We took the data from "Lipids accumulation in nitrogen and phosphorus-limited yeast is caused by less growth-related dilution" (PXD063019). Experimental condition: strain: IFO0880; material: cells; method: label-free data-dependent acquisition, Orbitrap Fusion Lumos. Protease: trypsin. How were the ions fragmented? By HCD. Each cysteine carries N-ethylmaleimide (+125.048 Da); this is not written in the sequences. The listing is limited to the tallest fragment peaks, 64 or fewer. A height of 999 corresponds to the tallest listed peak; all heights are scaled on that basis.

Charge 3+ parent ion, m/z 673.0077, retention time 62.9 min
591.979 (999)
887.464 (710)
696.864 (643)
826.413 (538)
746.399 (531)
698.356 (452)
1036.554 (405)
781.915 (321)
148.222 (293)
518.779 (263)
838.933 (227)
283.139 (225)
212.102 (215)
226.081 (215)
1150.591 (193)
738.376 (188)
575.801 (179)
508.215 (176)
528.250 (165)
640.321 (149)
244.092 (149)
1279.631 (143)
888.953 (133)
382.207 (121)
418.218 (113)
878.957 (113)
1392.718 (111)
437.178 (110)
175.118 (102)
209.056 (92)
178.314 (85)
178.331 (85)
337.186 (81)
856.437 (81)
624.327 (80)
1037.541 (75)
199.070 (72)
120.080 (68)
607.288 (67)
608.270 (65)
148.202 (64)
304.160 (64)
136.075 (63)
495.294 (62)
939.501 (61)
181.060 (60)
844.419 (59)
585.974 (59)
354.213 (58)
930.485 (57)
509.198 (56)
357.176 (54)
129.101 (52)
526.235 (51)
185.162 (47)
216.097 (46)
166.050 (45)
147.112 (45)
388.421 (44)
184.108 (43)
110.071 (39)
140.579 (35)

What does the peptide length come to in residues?
Peptide length = 18 residues.

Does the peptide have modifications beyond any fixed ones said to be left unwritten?
No, none to report.

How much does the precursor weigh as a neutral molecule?
2016.001 Da, found by subtracting 1.00728 from the m/z and multiplying the difference by 3.

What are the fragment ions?
H immonium at 110.071, y_1 at 175.118, int NP-28 at 184.108, int NP at 212.102, a_2 at 216.097, b_2-18 at 226.081, b_2 at 244.092, int PNA at 283.139, y_2 at 304.160, int LEN at 357.176, int PNAV at 382.207, b_4-18 at 437.178, int PNAVL at 495.294, b_5-18 at 508.215, b_5-17 at 509.198, y_9(2+) at 518.779, y_4 at 528.250, y_10(2+) at 575.801, y_16(3+) at 591.979, b_6-18 at 607.288, b_6-17 at 608.270, y_11(2+) at 640.321, y_12(2+) at 696.864, y_6 at 698.356, b_7 at 738.376, y_13(2+) at 746.399, y_14(2+) at 781.915, y_7 at 826.413, y_15(2+) at 838.933, y_16-17(2+) at 878.957, y_16(2+) at 887.464, y_8 at 939.501, y_9 at 1036.554, y_10 at 1150.591, y_11 at 1279.631, y_12 at 1392.718

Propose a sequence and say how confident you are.
ENPNAVLENPLQGISHER
Est. probability: 99%
Could also be: none